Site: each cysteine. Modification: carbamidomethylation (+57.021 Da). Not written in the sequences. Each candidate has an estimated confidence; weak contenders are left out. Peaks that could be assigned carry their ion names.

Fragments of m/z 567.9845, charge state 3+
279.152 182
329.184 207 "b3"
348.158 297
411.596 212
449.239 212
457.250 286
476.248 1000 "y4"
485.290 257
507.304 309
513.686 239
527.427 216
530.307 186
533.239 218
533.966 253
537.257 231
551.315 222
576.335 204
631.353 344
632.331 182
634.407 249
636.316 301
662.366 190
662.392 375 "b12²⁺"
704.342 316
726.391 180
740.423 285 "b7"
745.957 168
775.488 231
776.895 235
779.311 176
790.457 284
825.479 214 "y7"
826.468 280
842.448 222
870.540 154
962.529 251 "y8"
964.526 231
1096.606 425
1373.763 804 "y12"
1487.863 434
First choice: SQILANLHIVHPTMK - 0.90
Molecular formula: C76H128N22O20S
Calculated mass: 1700.9396 Da
Share of listed intensity explained: 28%
Observed mass: 1700.932 Da

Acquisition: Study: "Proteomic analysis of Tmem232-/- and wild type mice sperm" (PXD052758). The sample was prepared from Mus musculus. Experimental condition: material: sperm from caudal epididymis; time: 8 weeks old; multiplexed genotypes: Tmem232 knockout and wild type. The proteins underwent trypsin digestion. Acquisition instrument: timsTOF Pro. Fragment peaks have been charge-reduced to 1+ wherever their charge could be determined.